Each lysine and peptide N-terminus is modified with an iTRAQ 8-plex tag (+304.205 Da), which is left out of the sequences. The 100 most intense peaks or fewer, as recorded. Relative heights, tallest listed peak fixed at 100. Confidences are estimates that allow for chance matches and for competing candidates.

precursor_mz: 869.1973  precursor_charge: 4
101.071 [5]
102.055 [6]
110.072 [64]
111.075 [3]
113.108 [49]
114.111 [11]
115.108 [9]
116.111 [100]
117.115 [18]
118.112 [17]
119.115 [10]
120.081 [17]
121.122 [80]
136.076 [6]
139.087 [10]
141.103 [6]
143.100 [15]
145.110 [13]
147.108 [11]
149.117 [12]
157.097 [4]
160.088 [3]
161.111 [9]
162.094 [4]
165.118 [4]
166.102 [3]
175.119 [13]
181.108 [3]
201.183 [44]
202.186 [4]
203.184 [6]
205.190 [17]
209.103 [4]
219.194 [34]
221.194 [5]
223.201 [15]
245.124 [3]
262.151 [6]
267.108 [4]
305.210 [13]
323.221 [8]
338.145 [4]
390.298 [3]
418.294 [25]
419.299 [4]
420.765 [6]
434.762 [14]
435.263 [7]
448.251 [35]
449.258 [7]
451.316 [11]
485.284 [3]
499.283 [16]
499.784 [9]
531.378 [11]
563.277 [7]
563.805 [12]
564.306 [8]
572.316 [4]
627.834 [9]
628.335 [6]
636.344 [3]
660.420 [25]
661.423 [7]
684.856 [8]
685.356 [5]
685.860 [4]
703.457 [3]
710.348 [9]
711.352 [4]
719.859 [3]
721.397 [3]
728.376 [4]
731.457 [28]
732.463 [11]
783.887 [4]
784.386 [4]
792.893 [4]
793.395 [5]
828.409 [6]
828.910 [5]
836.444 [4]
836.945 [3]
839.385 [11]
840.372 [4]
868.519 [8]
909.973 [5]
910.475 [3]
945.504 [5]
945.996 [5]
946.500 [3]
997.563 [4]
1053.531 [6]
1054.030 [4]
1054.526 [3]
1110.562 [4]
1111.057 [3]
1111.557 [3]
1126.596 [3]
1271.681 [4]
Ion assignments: y_1 at 175.119, y_2 at 262.151, y_4 at 448.251, y_5 at 563.277, y_6 at 710.348, y_7 at 839.385, y_8 at 1271.681, y_8^2+ at 636.344, y_10^2+ at 721.397, y_12^2+ at 836.444, y_13^2+ at 909.973, y_14^2+ at 945.504, y_16^2+ at 1053.531, y_17^2+ at 1110.562, b_1 at 418.294, b_2 at 531.378, b_3 at 660.420, b_4 at 731.457, b_5^2+ at 434.762, b_6 at 997.563, b_6^2+ at 499.283, b_7 at 1126.596, b_7^2+ at 563.805, b_8^2+ at 627.834, b_9^2+ at 684.856, b_10^2+ at 728.376, b_11^2+ at 792.893, b_12^2+ at 828.409, y_2-NH3 at 245.124, b_10-NH3^2+ at 719.859, b_11-H2O^2+ at 783.887, b_11-NH3^2+ at 784.386, a_1 at 390.298, internal AH-CO at 181.108, internal AH at 209.103, internal HE at 267.108, internal EAH at 338.145, imm(Q) at 101.071, imm(E) at 102.055, imm(H) at 110.072, tag ion at 305.210, reporter ion at 113.108, reporter ion at 114.111, reporter ion at 115.108, reporter ion at 116.111, reporter ion at 117.115, reporter ion at 118.112, reporter ion at 119.115, reporter ion at 121.122, imm(H) isotope at 111.075, b_1 isotope at 419.299, b_5^2+ isotope at 435.263, y_4 isotope at 449.258, b_6^2+ isotope at 499.784, b_7^2+ isotope at 564.306, b_8^2+ isotope at 628.335, b_3 isotope at 661.423, b_9^2+ isotope at 685.356, b_9^2+ 2nd isotope at 685.860, y_6 isotope at 711.352, b_4 isotope at 732.463, b_11^2+ isotope at 793.395, b_12^2+ isotope at 828.910, y_12^2+ isotope at 836.945, y_13^2+ isotope at 910.475, y_16^2+ isotope at 1054.030, y_16^2+ 2nd isotope at 1054.526, y_17^2+ isotope at 1111.057, y_17^2+ 2nd isotope at 1111.557
Proposed peptides:
#1 LLEAHEEQNSEAFTEAVKEFDSVSR (confidence 0.99)
Mods: only the fixed ones | Molecular formula: C137[13C]14H237N39[15N]2O52 | Monoisotopic mass: 3472.7572 Da | Precursor error: +0.8 ppm | Share of listed intensity explained: 73% | Backbone bonds with an ion: 21 of 24

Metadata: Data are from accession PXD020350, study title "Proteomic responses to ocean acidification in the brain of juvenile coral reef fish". Biological source: Acanthochromis polyacanthus. Experimental condition: material: whole brain; time: juvenile, 5 weeks old; extract: protein, tryptic peptides, SCX fractionated; mixed channels: control and elevated CO2 (short-term, long-term, inter-generational) for sensitive and tolerant parental phenotypes. Digestion was done with trypsin. MS/MS acquired on Q Exactive HF.